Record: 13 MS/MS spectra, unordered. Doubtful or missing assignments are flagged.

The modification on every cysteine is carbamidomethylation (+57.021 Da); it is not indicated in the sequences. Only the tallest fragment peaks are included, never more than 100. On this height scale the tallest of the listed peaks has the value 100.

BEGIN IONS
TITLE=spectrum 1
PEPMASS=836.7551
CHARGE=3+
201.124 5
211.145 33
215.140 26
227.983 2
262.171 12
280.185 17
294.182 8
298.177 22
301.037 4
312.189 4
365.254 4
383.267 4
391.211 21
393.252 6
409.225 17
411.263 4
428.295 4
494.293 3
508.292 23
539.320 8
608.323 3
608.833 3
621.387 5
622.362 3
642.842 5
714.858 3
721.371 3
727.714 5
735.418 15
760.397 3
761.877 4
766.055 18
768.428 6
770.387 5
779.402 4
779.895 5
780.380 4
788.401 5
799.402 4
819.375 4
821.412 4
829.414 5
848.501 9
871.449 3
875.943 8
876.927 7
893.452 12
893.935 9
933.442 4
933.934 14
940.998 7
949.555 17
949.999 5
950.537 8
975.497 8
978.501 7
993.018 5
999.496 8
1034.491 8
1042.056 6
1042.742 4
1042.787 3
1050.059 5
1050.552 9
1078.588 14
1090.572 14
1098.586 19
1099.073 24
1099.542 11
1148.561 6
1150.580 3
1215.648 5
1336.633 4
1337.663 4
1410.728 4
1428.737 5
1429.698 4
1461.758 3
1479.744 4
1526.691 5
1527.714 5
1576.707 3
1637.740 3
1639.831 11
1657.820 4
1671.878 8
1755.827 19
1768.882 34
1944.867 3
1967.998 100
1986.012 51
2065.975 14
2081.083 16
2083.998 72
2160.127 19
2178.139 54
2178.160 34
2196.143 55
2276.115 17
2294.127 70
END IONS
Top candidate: ITPLSLQTQGSS[+79.9663]HETLNIVEEK[+4.0251]
How sure: 90%
Other possibilities: ITPLSLQTQGS[+79.9663]SHETLNIVEEK[+4.0251] [10%]
Modifications: phosphorylation on S12 and a SILAC label on K22 | Precursor mass error: -0.9 ppm | Backbone bonds with an ion: 14 of 21
Annotated peaks (first sequence):
y2+: 280.185
y3+: 409.225
y4+: 508.292
y5+: 621.387
y6+: 735.418
y7+: 848.501
y8+: 949.555
y9+: 1078.588
y10+: 1215.648
y10++: 608.323
y13+: 1526.691
y15+: 1755.827
y18+: 2083.998
y20+: 2294.127
b2+: 215.140
b3+: 312.189
y2-H2O+: 262.171
y3-H2O+: 391.211
y11-H3PO4++: 642.842
y13-H3PO4+: 1428.737
y13-H3PO4++: 714.858
y14-NH3+: 1637.740
y14-NH3++: 819.375
y15-H3PO4+: 1657.820
y15-H3PO4++: 829.414
y16-H3PO4++: 893.452
y16-H2O++: 933.442
y16-NH3++: 933.934
y17-H3PO4++: 949.999
y18-H3PO4+: 1986.012
y18-H2O+: 2065.975
y19-H3PO4++: 1050.059
y20-H3PO4+: 2196.143
y20-H2O+: 2276.115
y20-H3PO4++: 1098.586
b3-H2O+: 294.182
b5-H2O+: 494.293
b14-H3PO4+: 1461.758
internal-LS: 201.124
internal-PL: 211.145
internal-PLS: 298.177
internal-PLSL: 411.263
internal-PLSLQ: 539.320
y19-H3PO4++ 13C: 1050.552

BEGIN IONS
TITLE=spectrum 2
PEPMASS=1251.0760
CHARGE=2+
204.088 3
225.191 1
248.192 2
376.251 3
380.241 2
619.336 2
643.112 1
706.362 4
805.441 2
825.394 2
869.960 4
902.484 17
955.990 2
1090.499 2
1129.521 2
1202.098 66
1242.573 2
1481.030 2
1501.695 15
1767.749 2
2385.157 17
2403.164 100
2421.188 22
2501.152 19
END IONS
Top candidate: SIYEGDESFR[+6.0201]ELS[+79.9663]PVSFQYR[+6.0201]
How sure: 85%
Other possibilities: SIYEGDES[+79.9663]FR[+6.0201]ELSPVSFQYR[+6.0201] [5%]
Modifications: a heavy SILAC label on R10, phosphorylation on S13 and a heavy SILAC label on R20 | Precursor mass error: +1.0 ppm | Backbone bonds with an ion: 4 of 19
Annotated peaks (first sequence):
y4+: 619.336
y5+: 706.362
y6+: 805.441
y7+: 902.484
y14-H3PO4++: 869.960
y16-H3PO4++: 955.990
b13-H3PO4+: 1501.695
prec-H3PO4++: 1202.098
prec-NH3++: 1242.573
prec+: 2501.152

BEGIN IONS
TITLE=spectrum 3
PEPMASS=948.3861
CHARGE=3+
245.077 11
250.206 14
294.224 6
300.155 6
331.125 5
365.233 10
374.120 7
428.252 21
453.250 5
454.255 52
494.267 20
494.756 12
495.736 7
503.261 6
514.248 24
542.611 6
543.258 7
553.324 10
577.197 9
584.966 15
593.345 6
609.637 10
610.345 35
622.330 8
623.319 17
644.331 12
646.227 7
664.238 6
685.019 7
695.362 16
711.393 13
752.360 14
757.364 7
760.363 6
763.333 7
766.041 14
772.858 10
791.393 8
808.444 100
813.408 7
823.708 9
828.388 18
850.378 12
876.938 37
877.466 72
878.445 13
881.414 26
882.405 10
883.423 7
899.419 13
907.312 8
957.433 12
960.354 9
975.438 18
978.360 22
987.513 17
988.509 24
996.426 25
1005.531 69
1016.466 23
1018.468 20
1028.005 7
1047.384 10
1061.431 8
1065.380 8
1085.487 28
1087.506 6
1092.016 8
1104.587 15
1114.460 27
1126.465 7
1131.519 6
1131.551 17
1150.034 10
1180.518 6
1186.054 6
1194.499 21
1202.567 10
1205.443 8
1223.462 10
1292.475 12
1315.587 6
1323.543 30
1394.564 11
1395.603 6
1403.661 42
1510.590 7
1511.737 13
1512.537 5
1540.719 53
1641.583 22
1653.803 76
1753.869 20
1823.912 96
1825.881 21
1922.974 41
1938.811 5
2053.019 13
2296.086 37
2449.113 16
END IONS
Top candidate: MGSDGESDQASGTSSDEVQS[+79.9663]PTGVCLR[+6.0201]
How sure: 99%
Modifications: phosphorylation on S20 and a heavy SILAC label on R27 | Precursor mass error: -0.0 ppm | Backbone bonds with an ion: 12 of 26
Annotated peaks:
y2+: 294.224
y3+: 454.255
y4+: 553.324
y5+: 610.345
y6+: 711.393
y7+: 808.444
y8+: 975.438
y10+: 1202.567
b6+: 577.197
b9+: 907.312
b11+: 1065.380
b16+: 1512.537
b17+: 1641.583
y8-H3PO4+: 877.466
y8-H2O+: 957.433
y9-H3PO4+: 1005.531
y9-H2O+: 1085.487
y10-H3PO4+: 1104.587
b13-H2O+: 1205.443
b14-H2O+: 1292.475
internal-SDQ: 331.125

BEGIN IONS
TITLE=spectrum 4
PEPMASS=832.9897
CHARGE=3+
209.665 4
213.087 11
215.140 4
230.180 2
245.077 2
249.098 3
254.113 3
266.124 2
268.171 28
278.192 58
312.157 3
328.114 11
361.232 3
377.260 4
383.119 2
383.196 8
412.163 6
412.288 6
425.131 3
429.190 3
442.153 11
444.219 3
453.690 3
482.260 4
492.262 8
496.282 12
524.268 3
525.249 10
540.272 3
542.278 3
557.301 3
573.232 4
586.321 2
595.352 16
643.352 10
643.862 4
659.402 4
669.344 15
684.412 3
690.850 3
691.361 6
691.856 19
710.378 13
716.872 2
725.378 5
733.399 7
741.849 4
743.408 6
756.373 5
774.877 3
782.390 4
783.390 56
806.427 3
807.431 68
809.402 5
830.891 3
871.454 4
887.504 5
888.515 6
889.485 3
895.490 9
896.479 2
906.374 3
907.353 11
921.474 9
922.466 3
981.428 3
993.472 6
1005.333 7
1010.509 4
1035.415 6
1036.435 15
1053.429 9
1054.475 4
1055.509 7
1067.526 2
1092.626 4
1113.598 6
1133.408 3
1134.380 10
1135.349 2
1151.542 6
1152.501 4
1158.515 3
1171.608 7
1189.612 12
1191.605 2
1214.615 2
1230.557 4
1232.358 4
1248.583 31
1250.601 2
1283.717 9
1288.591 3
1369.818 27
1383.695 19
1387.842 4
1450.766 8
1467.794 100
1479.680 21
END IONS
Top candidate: QHYLS[+79.9663]S[+79.9663]EDEPDDNPDVLDSR[+6.0201]
How sure: 99%
Modifications: phosphorylation on S5, phosphorylation on S6 and a heavy SILAC label on R20 | Precursor mass error: +0.4 ppm | Backbone bonds with an ion: 11 of 19
Annotated peaks:
y2+: 268.171
y3+: 383.196
y4+: 496.282
y5+: 595.352
y6+: 710.378
y7+: 807.431
y8+: 921.474
y11+: 1248.583
b2+: 266.124
b3+: 429.190
b4+: 542.278
b2-NH3+: 249.098
b3-NH3+: 412.163
b4-NH3+: 525.249
b9-NH3+: 1232.358
internal-PDV: 312.157
internal-PDD: 328.114

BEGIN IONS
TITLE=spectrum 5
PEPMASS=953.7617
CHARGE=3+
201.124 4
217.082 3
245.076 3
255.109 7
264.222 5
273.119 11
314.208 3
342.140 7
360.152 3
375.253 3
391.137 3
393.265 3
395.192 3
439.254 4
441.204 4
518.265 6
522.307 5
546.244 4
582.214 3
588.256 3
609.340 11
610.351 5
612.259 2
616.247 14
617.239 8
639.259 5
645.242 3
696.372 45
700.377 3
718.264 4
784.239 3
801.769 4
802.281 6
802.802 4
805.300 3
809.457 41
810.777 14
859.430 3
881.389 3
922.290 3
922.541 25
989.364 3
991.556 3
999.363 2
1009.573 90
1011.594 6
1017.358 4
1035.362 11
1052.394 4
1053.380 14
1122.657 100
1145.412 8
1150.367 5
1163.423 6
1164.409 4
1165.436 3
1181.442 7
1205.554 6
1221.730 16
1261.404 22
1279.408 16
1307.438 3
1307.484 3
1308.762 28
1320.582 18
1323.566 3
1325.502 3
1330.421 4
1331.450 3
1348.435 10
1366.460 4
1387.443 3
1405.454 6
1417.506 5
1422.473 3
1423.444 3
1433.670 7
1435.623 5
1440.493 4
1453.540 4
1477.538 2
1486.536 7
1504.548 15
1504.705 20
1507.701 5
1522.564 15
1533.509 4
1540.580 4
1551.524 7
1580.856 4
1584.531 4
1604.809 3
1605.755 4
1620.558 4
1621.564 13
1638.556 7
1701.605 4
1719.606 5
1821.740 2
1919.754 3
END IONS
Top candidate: EDDDGDHSS[+79.9663]LQSGQSVISLLSSEELK[+4.0251]
How sure: 55%
Other possibilities: EDDDGDHS[+79.9663]SLQSGQSVISLLSSEELK[+4.0251] [40%]
Annotated peaks (first sequence):
y2+: 264.222
y3+: 393.265
y4+: 522.307
y5+: 609.340
y6+: 696.372
y7+: 809.457
y8+: 922.541
y9+: 1009.573
y10+: 1122.657
y11+: 1221.730
y12+: 1308.762
y15+: 1580.856
b2+: 245.076
b7+: 784.239
b11+: 1279.408
b14+: 1551.524
b15+: 1638.556
y3-H2O+: 375.253
y9-H2O+: 991.556
b10-H3PO4+: 1053.380
b11-H3PO4+: 1181.442
b11-H2O+: 1261.404
b12-H2O+: 1348.435
b13-H2O+: 1405.454
b14-H3PO4+: 1453.540
b14-H2O+: 1533.509
b15-H3PO4+: 1540.580
b15-H2O+: 1620.558
b15-H2O++: 810.777
b16-H2O+: 1719.606
a2+: 217.082
internal-IS: 201.124
internal-QSG-H2O: 255.109
internal-QSG: 273.119
internal-ISL: 314.208
internal-SGQS: 360.152

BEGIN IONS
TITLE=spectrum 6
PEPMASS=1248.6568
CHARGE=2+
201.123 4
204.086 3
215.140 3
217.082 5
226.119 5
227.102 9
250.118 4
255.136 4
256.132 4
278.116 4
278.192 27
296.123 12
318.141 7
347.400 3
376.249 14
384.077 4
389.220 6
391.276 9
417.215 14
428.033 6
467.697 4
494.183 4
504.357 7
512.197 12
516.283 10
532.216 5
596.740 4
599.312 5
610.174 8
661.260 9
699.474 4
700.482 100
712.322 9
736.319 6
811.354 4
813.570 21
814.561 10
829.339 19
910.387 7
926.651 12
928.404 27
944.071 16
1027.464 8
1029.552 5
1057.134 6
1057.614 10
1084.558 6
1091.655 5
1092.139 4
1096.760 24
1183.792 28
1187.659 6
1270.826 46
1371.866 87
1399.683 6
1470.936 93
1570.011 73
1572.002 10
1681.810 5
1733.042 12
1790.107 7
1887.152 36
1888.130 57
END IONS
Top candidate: SES[+79.9663]PEPGYVVTSSGLLLPVLLPR[+6.0201]
How sure: 90%
Other possibilities: S[+79.9663]ESPEPGYVVTSSGLLLPVLLPR[+6.0201] [10%]
Modifications: phosphorylation on S3 and a heavy SILAC label on R23 | Precursor mass error: -1.2 ppm | Backbone bonds with an ion: 17 of 22
Annotated peaks (first sequence):
y2+: 278.192
y3+: 391.276
y4+: 504.357
y6+: 700.482
y7+: 813.570
y8+: 926.651
y10+: 1096.760
y11+: 1183.792
y12+: 1270.826
y13+: 1371.866
y14+: 1470.936
y15+: 1570.011
y16+: 1733.042
y17+: 1790.107
y18+: 1887.152
y18++: 944.071
y20++: 1057.134
b2+: 217.082
b3+: 384.077
b5+: 610.174
b5-H3PO4+: 512.197
b8-H3PO4+: 829.339
b9-H3PO4+: 928.404
b10-H3PO4+: 1027.464
internal-VT: 201.123
internal-PE: 227.102
internal-PGYV: 417.215
internal-PGYVV: 516.283

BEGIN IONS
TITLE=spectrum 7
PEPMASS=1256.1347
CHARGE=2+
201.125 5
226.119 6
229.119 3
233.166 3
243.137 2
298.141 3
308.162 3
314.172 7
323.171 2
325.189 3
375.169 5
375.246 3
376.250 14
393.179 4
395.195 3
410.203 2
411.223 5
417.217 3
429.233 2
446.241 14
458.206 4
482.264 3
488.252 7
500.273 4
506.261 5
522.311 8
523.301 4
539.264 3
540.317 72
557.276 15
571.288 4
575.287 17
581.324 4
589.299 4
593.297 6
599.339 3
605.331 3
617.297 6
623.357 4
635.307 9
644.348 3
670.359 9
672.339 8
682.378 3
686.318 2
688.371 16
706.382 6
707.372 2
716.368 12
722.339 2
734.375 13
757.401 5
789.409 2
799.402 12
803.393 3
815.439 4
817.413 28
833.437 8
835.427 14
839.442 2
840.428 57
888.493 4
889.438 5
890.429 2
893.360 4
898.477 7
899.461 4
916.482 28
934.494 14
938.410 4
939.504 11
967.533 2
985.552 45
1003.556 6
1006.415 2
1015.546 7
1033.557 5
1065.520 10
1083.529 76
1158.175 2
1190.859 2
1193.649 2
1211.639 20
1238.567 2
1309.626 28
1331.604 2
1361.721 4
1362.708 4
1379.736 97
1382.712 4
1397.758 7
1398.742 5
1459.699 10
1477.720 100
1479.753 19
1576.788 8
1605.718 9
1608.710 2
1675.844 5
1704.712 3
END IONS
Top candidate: TVSFSAIEVVPAPEPPPAT[+79.9663]PPQAK picked at isotope +1
How sure: 85%
Other possibilities: other [15%]
Modifications: phosphorylation on T19 | Backbone bonds with an ion: 9 of 23
Annotated peaks:
y5+: 540.317
y10+: 1083.529
y12+: 1309.626
y14+: 1477.720
y15+: 1576.788
y16+: 1675.844
b2+: 201.125
b6+: 593.297
b7+: 706.382
b8+: 835.427
b9+: 934.494
b10+: 1033.557
y6-H3PO4+: 623.357
y9-H3PO4+: 888.493
y10-H3PO4+: 985.552
y10-H2O+: 1065.520
y14-H3PO4+: 1379.736
y14-H2O+: 1459.699
b4-H2O+: 417.217
b6-H2O+: 575.287
b7-H2O+: 688.371
b8-H2O+: 817.413
b9-H2O+: 916.482
b10-H2O+: 1015.546
internal-PQ: 226.119
internal-EV: 229.119
internal-IE: 243.137
internal-APE: 298.141
internal-AIE: 314.172
internal-PPQ: 323.171
internal-SFSA: 393.179
internal-PAPE: 395.195
internal-PAPEPP: 589.299

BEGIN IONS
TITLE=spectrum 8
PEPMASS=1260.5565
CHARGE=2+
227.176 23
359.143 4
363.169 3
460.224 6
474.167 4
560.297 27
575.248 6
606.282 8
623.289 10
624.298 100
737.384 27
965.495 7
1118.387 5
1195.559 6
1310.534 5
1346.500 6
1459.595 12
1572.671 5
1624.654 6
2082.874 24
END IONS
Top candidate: ILLPS[+79.9663]FQDSEDDDDILPNM[+15.9949]DK[+4.0251]
How sure: 50%
Other possibilities: ILLPSFQDS[+79.9663]EDDDDILPNM[+15.9949]DK[+4.0251] [40%]
Annotated peaks (first sequence):
y5+: 624.298
y6+: 737.384
y8+: 965.495
y10+: 1195.559
b2+: 227.176
y5-CH4SO+: 560.297
y5-H2O+: 606.282
y14-NH3+: 1624.654
y18-H3PO4+: 2082.874
b14-H3PO4+: 1572.671
internal-PNM[+15.9949]D: 474.167

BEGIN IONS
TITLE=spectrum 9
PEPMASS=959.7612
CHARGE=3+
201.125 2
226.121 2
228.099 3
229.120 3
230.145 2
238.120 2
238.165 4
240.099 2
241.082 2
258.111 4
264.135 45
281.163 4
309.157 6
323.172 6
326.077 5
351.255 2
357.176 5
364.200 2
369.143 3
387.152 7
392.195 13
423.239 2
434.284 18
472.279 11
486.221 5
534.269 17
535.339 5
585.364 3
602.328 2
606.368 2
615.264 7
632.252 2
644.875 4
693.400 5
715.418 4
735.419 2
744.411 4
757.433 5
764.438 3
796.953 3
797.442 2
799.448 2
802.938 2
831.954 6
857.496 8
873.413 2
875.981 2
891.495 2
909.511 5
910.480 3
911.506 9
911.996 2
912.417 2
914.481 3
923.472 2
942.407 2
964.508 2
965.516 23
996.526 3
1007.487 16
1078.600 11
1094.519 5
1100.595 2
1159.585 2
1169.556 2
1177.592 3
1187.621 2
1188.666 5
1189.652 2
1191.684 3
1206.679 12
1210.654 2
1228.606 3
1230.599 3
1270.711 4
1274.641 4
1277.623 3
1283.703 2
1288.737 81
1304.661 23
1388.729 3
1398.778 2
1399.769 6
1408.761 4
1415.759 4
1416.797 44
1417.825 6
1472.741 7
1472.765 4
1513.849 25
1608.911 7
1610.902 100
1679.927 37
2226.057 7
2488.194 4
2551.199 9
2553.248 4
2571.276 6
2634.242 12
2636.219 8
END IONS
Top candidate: S[+79.9663]GTPTQDEMMDK[+4.0251]PTSSSVDTM[+15.9949]SLLSK[+4.0251]
How sure: 55%
Other possibilities: SGT[+79.9663]PTQDEMMDK[+4.0251]PTSSSVDTM[+15.9949]SLLSK[+4.0251] [35%]
Annotated peaks (first sequence):
y3+: 351.255
y7+: 799.448
y8+: 914.481
y10+: 1100.595
y11+: 1187.621
y12+: 1274.641
y14+: 1472.741
y15++: 802.938
y20+: 2226.057
b3+: 326.077
y9-NH3+: 996.526
y12-CH4SO+: 1210.654
y24-NH3+: 2636.219
b3-H3PO4+: 228.099

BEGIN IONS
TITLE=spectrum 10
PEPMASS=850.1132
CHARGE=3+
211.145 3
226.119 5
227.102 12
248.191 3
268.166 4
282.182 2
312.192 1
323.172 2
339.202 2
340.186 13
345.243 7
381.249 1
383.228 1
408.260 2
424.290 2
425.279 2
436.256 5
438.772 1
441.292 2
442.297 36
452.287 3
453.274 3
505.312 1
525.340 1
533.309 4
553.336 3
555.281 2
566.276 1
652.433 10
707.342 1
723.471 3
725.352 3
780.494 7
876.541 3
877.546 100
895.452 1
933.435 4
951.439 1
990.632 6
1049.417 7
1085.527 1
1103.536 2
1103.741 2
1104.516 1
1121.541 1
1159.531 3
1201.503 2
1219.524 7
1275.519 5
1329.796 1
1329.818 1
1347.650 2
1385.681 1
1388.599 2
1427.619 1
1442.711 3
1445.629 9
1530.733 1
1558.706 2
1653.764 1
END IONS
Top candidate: GIPLATGDTS[+79.9663]PEPELLPGAPLPPPK[+4.0251]
How sure: 80%
Other possibilities: GIPLATGDT[+79.9663]SPEPELLPGAPLPPPK[+4.0251] [15%]
Annotated peaks (first sequence):
y2+: 248.191
y3+: 345.243
y4+: 442.297
y6+: 652.433
y7+: 723.471
y8+: 780.494
y9+: 877.546
y10+: 990.632
y13+: 1329.818
b3+: 268.166
b4+: 381.249
b5+: 452.287
b6+: 553.336
b12+: 1219.524
b14+: 1445.629
b15+: 1558.706
y4-H2O+: 424.290
b10-H3PO4+: 895.452
b12-H3PO4+: 1121.541
b14-H3PO4+: 1347.650
b14-H2O+: 1427.619
a6+: 525.340
internal-IP: 211.145
internal-PGA: 226.119
internal-PE: 227.102
internal-PLA: 282.182
internal-PGAP: 323.172
internal-LPGA: 339.202
internal-PEL: 340.186
internal-PLAT: 383.228
internal-PGAPL: 436.256
internal-PELL: 453.274
internal-PGAPLP: 533.309
internal-PLATGD: 555.281

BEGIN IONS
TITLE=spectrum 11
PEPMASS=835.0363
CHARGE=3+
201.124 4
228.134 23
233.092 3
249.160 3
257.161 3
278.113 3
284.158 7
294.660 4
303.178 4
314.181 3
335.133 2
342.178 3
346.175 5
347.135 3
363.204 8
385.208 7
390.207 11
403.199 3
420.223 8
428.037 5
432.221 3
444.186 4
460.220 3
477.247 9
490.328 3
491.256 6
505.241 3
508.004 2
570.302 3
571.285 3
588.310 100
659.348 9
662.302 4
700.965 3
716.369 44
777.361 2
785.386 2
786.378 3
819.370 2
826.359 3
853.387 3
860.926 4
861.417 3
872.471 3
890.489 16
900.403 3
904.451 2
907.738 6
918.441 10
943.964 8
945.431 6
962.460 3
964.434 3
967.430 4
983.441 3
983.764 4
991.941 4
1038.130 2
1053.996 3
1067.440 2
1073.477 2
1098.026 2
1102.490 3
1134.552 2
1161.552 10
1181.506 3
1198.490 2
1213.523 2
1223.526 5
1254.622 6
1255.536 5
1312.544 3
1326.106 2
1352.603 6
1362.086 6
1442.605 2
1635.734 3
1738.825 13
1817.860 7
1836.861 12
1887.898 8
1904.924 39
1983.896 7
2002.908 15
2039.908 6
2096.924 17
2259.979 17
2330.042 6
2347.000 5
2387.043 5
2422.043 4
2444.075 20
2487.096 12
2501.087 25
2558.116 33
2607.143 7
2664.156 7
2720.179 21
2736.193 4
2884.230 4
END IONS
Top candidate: LSTTPS[+79.9663]PTSS[+79.9663]LHEDGVEDFR[+6.0201]R[+6.0201]
How sure: 15%
Other possibilities: LSTTPS[+79.9663]PTS[+79.9663]SLHEDGVEDFR[+6.0201]R[+6.0201] [10%]; LSTT[+79.9663]PSPTSS[+79.9663]LHEDGVEDFR[+6.0201]R[+6.0201] [5%]; LSTTPS[+79.9663]PT[+79.9663]SSLHEDGVEDFR[+6.0201]R[+6.0201] [5%]; other [65%]
Annotated peaks (first sequence):
y3+: 490.328
y4++: 303.178
y7+: 890.489
y9+: 1134.552
y15+: 1836.861
b2+: 201.124
y7-H2O+: 872.471
y15-H3PO4+: 1738.825
y17-H3PO4+: 2002.908
b3-H2O+: 284.158
b4-H2O+: 385.208

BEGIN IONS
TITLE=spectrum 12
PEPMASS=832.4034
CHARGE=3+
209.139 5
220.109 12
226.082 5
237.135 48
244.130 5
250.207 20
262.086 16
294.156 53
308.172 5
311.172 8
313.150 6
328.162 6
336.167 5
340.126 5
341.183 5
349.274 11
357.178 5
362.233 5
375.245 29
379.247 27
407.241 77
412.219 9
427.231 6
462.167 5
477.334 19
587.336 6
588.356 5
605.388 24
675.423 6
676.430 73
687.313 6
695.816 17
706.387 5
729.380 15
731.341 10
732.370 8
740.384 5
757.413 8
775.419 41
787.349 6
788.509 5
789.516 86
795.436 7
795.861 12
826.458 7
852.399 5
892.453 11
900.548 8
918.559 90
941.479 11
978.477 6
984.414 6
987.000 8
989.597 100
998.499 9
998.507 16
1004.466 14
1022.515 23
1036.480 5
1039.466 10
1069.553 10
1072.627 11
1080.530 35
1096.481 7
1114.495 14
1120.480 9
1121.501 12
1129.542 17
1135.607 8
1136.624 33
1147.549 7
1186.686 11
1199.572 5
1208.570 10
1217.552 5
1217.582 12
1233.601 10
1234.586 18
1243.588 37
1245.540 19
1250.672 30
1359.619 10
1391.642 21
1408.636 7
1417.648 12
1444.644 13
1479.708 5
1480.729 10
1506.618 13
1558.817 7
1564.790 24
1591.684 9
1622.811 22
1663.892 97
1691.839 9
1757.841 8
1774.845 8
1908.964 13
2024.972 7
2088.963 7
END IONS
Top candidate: VHGLPTTS[+79.9663]PSGMNM[+15.9949]AELAQQVVK[+4.0251]
How sure: 95%
Modifications: phosphorylation on S8, oxidation on M14 and a SILAC label on K23 | Precursor mass error: -0.6 ppm | Backbone bonds with an ion: 16 of 22
Annotated peaks:
y2+: 250.207
y3+: 349.274
y4+: 477.334
y5+: 605.388
y6+: 676.430
y7+: 789.516
y8+: 918.559
y9+: 989.597
y10+: 1136.624
y11+: 1250.672
y15+: 1622.811
y19+: 2088.963
b2+: 237.135
b3+: 294.156
b4+: 407.241
b7+: 706.387
b11+: 1114.495
b12+: 1245.540
b14+: 1506.618
y8-H2O+: 900.548
y10-CH4SO+: 1072.627
y15-CH4SO+: 1558.817
y16-H3PO4+: 1691.839
y19-CH4SO+: 2024.972
y19-NH3++: 1036.480
b6-H2O+: 587.336
b8-H3PO4+: 775.419
b10-H2O+: 1039.466
b11-H2O+: 1096.481
b12-H3PO4+: 1147.549
b14-H3PO4+: 1408.636
a2+: 209.139
a4+: 379.247
internal-NM[+15.9949]: 262.086
internal-HGL: 308.172
internal-AQQ: 328.162
internal-AQQV: 427.231
internal-NM[+15.9949]AE: 462.167

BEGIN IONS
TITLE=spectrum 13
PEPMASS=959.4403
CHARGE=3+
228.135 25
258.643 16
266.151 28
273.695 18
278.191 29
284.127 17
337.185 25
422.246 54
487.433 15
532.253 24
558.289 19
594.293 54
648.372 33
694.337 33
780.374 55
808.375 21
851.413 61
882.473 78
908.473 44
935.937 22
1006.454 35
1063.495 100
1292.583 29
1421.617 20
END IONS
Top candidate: ITSIS[+79.9663]PTPEPPAALEDNPDAWGDGSPR[+6.0201]
How sure: 50%
Other possibilities: ITSISPT[+79.9663]PEPPAALEDNPDAWGDGSPR[+6.0201] [20%]; ITS[+79.9663]ISPTPEPPAALEDNPDAWGDGSPR[+6.0201] [10%]; IT[+79.9663]SISPTPEPPAALEDNPDAWGDGSPR[+6.0201] [10%]
Annotated peaks (first sequence):
y2+: 278.191
y4+: 422.246
y6+: 594.293
y7+: 780.374
y8+: 851.413
y10+: 1063.495
y10++: 532.253
y12+: 1292.583
y13+: 1421.617
y18++: 935.937
b9+: 1006.454
b9-H3PO4+: 908.473
internal-PPA: 266.151
internal-PDA: 284.127

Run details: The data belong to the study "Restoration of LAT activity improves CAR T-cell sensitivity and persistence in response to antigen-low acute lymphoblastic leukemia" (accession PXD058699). Derived from Homo sapiens. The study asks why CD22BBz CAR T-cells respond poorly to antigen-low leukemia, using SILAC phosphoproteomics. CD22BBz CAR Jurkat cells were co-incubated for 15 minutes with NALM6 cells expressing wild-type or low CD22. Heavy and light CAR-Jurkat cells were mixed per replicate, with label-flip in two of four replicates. Cleavage enzyme: trypsin. The instrument used was Q Exactive HF-X. Processing: isotope clusters collapsed and converted to charge 1; other peaks left as measured.